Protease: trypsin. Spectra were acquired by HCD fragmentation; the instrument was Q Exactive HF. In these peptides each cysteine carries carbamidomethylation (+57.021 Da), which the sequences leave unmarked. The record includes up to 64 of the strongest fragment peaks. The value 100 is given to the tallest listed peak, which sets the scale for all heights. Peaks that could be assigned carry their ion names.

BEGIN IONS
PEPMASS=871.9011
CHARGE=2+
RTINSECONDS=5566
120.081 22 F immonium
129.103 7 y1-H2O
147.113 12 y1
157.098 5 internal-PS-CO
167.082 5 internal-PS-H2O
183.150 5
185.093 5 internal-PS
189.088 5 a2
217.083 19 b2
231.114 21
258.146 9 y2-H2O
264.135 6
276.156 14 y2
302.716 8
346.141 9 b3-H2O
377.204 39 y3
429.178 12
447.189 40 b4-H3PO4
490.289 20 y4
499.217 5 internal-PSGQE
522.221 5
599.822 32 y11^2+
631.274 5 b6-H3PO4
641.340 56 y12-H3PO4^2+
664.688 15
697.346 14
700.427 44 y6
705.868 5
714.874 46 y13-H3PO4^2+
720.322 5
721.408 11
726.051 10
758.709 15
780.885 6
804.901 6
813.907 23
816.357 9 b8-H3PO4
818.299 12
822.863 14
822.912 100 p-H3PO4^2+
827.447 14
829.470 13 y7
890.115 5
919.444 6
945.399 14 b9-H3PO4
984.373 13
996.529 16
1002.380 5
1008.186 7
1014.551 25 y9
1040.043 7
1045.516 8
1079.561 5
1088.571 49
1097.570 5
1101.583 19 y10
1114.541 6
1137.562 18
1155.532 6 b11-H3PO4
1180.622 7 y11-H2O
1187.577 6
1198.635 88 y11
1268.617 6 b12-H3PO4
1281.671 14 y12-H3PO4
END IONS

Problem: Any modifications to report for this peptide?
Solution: Yes. On the peptide: phosphorylation on T4.

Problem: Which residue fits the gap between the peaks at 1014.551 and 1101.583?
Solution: Gap 87.032: serine (S), residue mass 87.032.

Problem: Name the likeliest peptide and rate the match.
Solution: DTFT[Phospho]PSGQEPILTEK (high)

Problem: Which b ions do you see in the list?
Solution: b2.

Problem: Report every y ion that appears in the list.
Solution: y1, y2, y3, y4, y6, y7, y9, y10 and y11.